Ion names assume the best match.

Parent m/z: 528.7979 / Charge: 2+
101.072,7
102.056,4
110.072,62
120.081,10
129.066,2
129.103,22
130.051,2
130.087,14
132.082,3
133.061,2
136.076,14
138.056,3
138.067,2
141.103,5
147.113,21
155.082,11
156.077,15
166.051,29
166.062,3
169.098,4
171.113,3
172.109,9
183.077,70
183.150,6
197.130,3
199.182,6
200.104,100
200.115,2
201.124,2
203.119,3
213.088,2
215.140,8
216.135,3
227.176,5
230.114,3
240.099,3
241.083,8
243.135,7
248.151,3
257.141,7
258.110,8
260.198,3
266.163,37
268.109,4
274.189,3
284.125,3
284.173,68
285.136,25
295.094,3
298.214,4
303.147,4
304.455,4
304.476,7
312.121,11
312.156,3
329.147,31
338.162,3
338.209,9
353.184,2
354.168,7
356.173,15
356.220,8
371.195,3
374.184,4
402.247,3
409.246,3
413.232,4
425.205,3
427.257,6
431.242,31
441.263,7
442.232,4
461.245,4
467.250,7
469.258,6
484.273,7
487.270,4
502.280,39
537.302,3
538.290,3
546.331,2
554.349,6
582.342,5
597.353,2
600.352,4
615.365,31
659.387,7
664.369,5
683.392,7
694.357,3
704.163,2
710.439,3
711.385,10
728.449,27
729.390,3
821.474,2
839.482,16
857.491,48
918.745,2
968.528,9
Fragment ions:
- y1, 147.113
- y2, 284.173
- y3, 431.242
- y4, 502.280
- y5, 615.365
- y6, 728.449
- y7, 857.491
- b2, 200.104
- b3, 329.147
- b4, 442.232
- y1-H2O, 129.103
- y1-NH3, 130.087
- y2-H2O, 266.163
- y3-H2O, 413.232
- y7-H2O, 839.482
- y8-NH3, 968.528
- y8-H2O(2+), 484.273
- b2-NH3, 183.077
- b3-NH3, 312.121
- b4-NH3, 425.205
- b5-H2O, 537.302
- b5-NH3, 538.290
- a2, 172.109
- internal LL-CO, 199.182
- internal EL-CO, 215.140
- internal LL, 227.176
- internal QE-CO, 230.114
- internal QE-H2O, 240.099
- internal EL, 243.135
- internal FH-CO, 257.141
- internal QE, 258.110
- internal FH, 285.136
- internal LLA, 298.214
- internal ELL-H2O, 338.209
- internal QEL-H2O, 353.184
- internal AFH, 356.173
- internal ELL, 356.220
- internal QEL, 371.195
- internal ELLA, 427.257
- internal LAFH, 469.258
- imm Q, 101.072
- imm E, 102.056
- imm H, 110.072
- imm F, 120.081
Peptide: AQELLAFHK (0.99)
Modifications: none
Chemical formula: C49H77N13O13
Monoisotopic mass: 1055.5764 Da
Mass error: +4.6 ppm
Bond coverage: 7 of 8
Protein's organism: Dolichospermum flos-aquae
Order taken from the database: A1-Q2

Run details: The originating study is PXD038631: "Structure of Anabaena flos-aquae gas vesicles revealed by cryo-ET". Biological source: Dolichospermum flos-aquae 04-10. Proteins were subjected to digestion with trypsin. Fragmentation by HCD; spectra measured on Q Exactive HF.